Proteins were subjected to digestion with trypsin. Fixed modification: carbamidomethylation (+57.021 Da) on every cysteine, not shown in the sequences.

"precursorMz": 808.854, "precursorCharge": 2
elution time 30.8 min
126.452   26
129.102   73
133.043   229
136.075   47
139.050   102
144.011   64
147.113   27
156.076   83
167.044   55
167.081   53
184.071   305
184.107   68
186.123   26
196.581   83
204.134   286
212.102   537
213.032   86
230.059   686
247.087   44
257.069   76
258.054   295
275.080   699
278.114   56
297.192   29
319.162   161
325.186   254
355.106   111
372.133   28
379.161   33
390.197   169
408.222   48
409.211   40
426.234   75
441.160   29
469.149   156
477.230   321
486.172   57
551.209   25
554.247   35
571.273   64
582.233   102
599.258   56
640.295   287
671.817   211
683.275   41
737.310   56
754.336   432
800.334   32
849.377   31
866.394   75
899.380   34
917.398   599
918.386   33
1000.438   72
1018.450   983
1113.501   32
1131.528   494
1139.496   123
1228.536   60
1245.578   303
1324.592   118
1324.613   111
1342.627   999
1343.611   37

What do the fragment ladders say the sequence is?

The precursor's neutral mass is 1615.693 Da, given m/z 808.854 and charge 2+.

Here is the y series, read from the C-terminus and starting from water plus a proton (19.018):
y1 147.113: +128.095 = K
y2 204.134: +57.021 = G
y3 319.162: +115.028 = D
y4 390.197: +71.035 = A
y5 477.230: +87.033 = S
y6 640.295: +163.065 = Y
y7 754.336: +114.041 = N
y8 917.398: +163.062 = Y
y9 1018.450: +101.052 = T
y10 1131.528: +113.078 = L/I
y11 1245.578: +114.050 = N
y12 1342.627: +97.049 = P
Going from the last y ion to the whole peptide (MH+): 274.07 = a gap that could be C(+57.02) + N

Reading the b ions from the N-terminus, with a proton (1.007) as the start:
b2 275.080: +274.073 = a gap that could be C(+57.02) + N
b3 372.133: +97.053 = P
b4 486.172: +114.039 = N
b5 599.258: +113.086 = L/I

So far the sequence reads <274.073>PNLTYNYSADGK, with masses in place of the unread parts. Read L as L or I.

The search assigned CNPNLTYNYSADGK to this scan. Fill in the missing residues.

C[+57.0215]N weighs 274.074, for the gap of 274.073.
Its calculated mass is 1615.694 Da, and the precursor gives 1615.693.

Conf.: 99%
Fragment annotation: y1-H2O = 129.102 | a1 = 133.043 | imm(Y) = 136.075 | y1 = 147.113 | int. NP-CO = 184.107 | y2-H2O = 186.123 | y2 = 204.134 | int. NP = 212.102 | a2 = 247.087 | b2-H2O = 257.069 | b2-NH3 = 258.054 | b2 = 275.080 | int. YN = 278.114 | y3 = 319.162 | int. PNL = 325.186 | b3-NH3 = 355.106 | b3 = 372.133 | int. TYN = 379.161 | y4 = 390.197 | int. PNLT = 426.234 | b4-NH3 = 469.149 | y5 = 477.230 | b4 = 486.172 | b5-NH3 = 582.233 | b5 = 599.258 | y6 = 640.295 | y12^2 = 671.817 | b6-NH3 = 683.275 | y7-NH3 = 737.310 | y7 = 754.336 | parent-NH3^2 = 800.334 | y8-H2O = 899.380 | y8 = 917.398 | y9-H2O = 1000.438 | y9 = 1018.450 | y10 = 1131.528 | y11-NH3 = 1228.536 | y11 = 1245.578 | y12-H2O = 1324.613 | y12 = 1342.627